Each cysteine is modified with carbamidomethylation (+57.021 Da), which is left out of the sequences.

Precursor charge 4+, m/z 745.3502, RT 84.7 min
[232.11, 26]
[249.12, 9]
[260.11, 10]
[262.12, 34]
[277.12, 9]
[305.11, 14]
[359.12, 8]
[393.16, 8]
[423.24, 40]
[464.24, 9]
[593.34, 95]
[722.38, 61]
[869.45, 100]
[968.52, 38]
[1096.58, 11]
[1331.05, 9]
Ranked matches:
#1 GFGMVINNGFVCVENDEQVFEGIFTR (0.90)
PTMs: only the fixed ones; Calculated mass: 2977.3739 Da; Intensity explained: 93%; Cleavages seen: 8 of 25; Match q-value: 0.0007; Protein match: Cyclic di-AMP receptor B (darB, O31698); Position in protein: 106-131
Interpreted peaks: int VC-CO (232.11); int FT (249.12); int VC (260.11); b3 (262.12); int FE (277.12); int END (359.12); b4 (393.16); y3 (423.24); y5 (593.34); y6 (722.38); y7 (869.45); y8 (968.52); y9 (1096.58)

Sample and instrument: The sample originates from Bacillus subtilis subsp. subtilis str. 168. Sample conditions: strain: 168; material: affinity pull-down eluate; extract: SDS-PAGE gel band, in-gel trypsin digest. Cleaved with trypsin. The data were collected using HCD fragmentation.